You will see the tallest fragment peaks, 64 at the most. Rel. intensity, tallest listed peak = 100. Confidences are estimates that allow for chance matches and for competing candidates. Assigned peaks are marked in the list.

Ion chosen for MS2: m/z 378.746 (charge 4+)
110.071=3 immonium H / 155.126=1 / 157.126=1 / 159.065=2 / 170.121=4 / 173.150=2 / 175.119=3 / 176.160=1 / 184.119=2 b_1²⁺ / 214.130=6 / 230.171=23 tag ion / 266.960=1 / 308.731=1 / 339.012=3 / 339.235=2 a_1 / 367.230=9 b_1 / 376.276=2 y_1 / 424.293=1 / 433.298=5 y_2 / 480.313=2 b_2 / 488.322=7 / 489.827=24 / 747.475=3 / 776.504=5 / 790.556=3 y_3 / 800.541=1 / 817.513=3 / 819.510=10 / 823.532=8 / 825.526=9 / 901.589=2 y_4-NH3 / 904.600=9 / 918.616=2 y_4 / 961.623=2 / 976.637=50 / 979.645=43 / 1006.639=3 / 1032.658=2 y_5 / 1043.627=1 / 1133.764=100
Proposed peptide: [+229.1629]-HLNQK[+229.1629]GK[+229.1629] (good, 90%)
Chemical formula: C59[13C]12H121N16[15N]3O16 | Matched intensity: 16% | Bonds covered: 6 of 6 | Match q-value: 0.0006 | Organism: Homo sapiens | Measured neutral mass: 1510.955 Da

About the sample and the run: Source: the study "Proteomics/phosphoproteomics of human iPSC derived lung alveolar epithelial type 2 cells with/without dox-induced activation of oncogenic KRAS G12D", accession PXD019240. The sample derives from Homo sapiens. Experimental condition: strain: iPSC line with NKX2-1 GFP and SFTPC tdTomato reporters; material: iPSC-derived alveolar epithelial type 2 cells; genotype: doxycycline-inducible KRAS G12D in AAVS1; extract: whole proteome; tmt mix: doxycycline vs vehicle. The sample was digested using trypsin. The mass spectrometer was Q Exactive HF-X. These are deconvoluted peaks, so an ion of higher charge, the precursor included, can appear at its 1+ m/z.